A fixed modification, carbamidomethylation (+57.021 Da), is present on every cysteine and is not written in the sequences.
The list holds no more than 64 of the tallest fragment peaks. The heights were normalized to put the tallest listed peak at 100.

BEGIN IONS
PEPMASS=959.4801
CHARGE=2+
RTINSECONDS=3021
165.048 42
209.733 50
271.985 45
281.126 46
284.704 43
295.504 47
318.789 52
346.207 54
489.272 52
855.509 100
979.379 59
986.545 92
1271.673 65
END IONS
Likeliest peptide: IGAGTSCGLDMGPLVTAAAR (low)
Observed mass: 1916.946 Da
Assigned peaks: 489.272 -> y5, 855.509 -> y9, 986.545 -> y10, 1271.673 -> y13

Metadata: The enzyme used for digestion was trypsin. MS instrument: Orbitrap Fusion Lumos | fragmentation: HCD.